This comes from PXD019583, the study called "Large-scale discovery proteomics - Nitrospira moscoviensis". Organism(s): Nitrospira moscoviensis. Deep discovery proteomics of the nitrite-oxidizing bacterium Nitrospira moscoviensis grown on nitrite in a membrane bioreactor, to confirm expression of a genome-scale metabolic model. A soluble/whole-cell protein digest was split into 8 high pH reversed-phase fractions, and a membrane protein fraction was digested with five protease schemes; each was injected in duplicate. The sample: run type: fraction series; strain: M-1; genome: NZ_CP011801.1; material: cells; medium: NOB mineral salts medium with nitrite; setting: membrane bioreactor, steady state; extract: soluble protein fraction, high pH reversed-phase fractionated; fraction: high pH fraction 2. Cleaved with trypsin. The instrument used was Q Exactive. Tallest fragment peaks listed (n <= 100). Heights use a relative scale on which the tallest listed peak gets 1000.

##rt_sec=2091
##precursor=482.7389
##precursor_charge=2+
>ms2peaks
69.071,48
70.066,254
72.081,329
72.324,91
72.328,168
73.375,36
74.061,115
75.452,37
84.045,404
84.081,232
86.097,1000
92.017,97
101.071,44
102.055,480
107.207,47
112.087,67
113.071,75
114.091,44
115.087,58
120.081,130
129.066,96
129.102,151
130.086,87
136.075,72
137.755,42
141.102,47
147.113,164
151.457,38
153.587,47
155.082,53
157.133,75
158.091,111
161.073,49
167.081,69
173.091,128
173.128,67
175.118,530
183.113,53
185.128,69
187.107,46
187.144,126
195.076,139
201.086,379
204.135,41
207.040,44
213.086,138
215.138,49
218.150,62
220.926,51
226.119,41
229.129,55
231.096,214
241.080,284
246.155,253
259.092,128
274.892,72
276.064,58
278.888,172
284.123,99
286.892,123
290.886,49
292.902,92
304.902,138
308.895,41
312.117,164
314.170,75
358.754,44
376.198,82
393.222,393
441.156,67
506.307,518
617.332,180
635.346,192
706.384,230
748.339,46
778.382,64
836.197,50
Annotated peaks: y1 175.118; y2 246.155; y3 393.222; y4 506.307; y5 635.346; y6 706.384; b2 259.092; y1-NH3 158.091; y2-NH3 229.129; y3-NH3 376.198; y5-H2O 617.332; b2-H2O 241.080; b3-H2O 312.117; b4-H2O 441.156; a1 102.055; a2 231.096; internal EA-CO 173.091; internal EA 201.086; internal AEL 314.170; imm(E-H2O) 84.045; imm(L/I) 86.097; imm(R-NH3) 112.087; imm(F) 120.081
Leading candidate: EEAELFAR
Assignment confidence: 99%
Alternatives: -
Chemical formula: C42H65N11O15
Monoisotopic mass: 963.4662 Da
Bond coverage: 6 of 7
Protein: YciI-like protein (NITMOv2_0817, A0A0K2G9H3)
Precursor neutral mass: 963.463 Da
Order taken from the database: none